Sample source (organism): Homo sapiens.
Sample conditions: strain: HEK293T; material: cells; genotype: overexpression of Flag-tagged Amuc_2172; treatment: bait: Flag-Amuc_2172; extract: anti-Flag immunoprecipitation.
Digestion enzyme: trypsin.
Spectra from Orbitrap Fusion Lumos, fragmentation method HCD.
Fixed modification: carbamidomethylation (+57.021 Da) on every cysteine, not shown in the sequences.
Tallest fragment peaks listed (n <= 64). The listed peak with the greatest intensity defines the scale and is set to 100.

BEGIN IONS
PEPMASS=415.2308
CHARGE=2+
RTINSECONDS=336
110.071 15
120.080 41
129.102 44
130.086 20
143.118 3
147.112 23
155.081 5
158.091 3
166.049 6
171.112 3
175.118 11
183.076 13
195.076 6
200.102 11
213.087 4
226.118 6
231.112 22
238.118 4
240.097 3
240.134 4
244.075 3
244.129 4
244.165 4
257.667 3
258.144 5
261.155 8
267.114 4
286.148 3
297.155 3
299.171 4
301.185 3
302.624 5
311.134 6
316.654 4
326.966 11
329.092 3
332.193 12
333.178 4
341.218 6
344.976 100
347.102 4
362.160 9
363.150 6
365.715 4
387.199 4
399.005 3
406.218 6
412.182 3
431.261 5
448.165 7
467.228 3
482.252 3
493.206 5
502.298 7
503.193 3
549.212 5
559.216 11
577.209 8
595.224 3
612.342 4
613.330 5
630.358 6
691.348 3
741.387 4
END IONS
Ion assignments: 129.10 (y1-H2O), 147.11 (y1), 130.09 (y1-NH3), 183.08 (b2-NH3), 332.19 (y3), 200.10 (b2), 261.16 (y2), 502.30 (y5), 630.36 (y6), 311.13 (b3-NH3), 613.33 (y6-NH3), 431.26 (y4), 741.39 (y7-NH3), 244.13 (y2-NH3), 299.17 (int(QAV))
Interpretation: AQQAVANK (almost certain)
Monoisotopic mass: 828.4454 Da
Error: +2.0 ppm
Intensity explained: 31%
Protein: Double-stranded RNA-binding protein Staufen homolog 2 (STAU2, Q9NUL3)
Order not shown by the fragments: A1-Q2